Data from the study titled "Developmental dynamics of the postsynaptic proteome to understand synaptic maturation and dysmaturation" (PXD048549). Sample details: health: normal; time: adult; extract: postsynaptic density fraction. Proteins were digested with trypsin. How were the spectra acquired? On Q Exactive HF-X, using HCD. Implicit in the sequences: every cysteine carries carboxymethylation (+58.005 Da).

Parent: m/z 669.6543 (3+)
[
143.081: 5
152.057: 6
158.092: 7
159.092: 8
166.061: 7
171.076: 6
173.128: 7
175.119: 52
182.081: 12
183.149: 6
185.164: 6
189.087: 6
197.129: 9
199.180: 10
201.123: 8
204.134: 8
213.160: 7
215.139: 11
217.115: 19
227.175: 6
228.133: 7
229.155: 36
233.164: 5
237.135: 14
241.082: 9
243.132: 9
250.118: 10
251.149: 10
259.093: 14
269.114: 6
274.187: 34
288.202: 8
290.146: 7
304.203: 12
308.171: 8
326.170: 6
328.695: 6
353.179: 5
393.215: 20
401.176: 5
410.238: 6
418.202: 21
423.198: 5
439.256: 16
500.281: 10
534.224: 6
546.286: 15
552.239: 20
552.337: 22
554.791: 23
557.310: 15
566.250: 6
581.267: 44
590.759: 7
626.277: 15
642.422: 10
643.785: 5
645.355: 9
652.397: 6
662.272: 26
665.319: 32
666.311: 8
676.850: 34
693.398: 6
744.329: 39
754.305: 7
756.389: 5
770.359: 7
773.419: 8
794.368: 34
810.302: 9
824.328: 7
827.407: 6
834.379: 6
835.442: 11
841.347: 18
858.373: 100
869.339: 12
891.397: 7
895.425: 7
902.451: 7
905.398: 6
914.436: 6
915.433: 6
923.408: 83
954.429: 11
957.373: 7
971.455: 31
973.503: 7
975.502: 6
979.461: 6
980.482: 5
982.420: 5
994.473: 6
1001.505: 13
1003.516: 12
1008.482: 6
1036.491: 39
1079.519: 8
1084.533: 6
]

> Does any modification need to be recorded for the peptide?
Modifications to report: none.

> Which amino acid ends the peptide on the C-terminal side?
R, that is, arginine.

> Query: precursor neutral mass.
Evaluating 3 × (m/z − 1.00728) gives 2005.941 Da.

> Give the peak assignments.
y(6)+ 858.373 | b(8)+ 923.408 | y(1)+ 175.119 | y(4)+ 581.267 | b(9)+ 1036.491 | y(5)+ 744.329 | b(7)+ 794.368 | b(6)+ 665.319 | y(7)+ 971.455 | y(3)+ 418.202 | b(5)+ 552.239 | y(6)-NH3+ 841.347 | b(2)+ 237.135 | internal-EE 259.093 | internal-EL-CO 215.139 | internal-LI-CO 199.180 | internal-EL 243.132 | internal-EE-H2O 241.082 | b(3)+ 308.171 | internal-IN 228.133 | y(1)-NH3+ 158.092 | y(2)+ 290.146 | b(8)-H2O+ 905.398 | internal-LI 227.175 | y(8)+ 1084.533 | b(5)-H2O+ 534.224 | y(3)-NH3+ 401.176 | b(4)+ 423.198

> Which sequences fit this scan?
VHADELEELINYYQDR
How sure: confident

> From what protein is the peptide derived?
Clathrin heavy chain 1 (Cltc, Q68FD5, Mus musculus), residues 1278 to 1293; number of other genes with the same peptide: 2.

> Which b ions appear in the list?
b2, b3, b4, b5, b6, b7, b8 and b9.

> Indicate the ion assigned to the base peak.
m/z 858.373: y(6)+, the last 6 residues (NYYQDR), charge 1+.

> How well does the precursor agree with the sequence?
Error +1.5 ppm vs. calculated m/z 669.6533.